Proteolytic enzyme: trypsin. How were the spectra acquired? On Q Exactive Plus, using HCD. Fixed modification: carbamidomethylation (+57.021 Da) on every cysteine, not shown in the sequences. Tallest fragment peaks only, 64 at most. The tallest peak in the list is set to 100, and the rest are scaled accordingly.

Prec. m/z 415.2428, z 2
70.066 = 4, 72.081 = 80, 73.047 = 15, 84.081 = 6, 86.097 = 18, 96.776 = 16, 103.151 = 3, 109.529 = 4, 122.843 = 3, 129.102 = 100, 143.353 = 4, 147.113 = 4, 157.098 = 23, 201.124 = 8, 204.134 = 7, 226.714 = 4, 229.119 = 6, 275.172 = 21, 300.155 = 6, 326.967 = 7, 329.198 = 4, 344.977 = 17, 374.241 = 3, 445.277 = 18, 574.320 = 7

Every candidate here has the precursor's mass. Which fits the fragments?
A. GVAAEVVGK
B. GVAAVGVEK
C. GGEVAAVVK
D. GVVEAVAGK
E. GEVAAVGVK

Selected: D, GVVEAVAGK.

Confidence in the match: high
Fragment assignments:
m/z 129.10: a2
m/z 72.08: immonium V
m/z 157.10: b2
m/z 275.17: y3
m/z 445.28: y5
m/z 201.12: internal VE-CO
m/z 204.13: y2
m/z 574.32: y6
m/z 229.12: internal VE
m/z 300.16: internal VEA
m/z 84.08: immonium K-NH3
m/z 147.11: y1
m/z 374.24: y4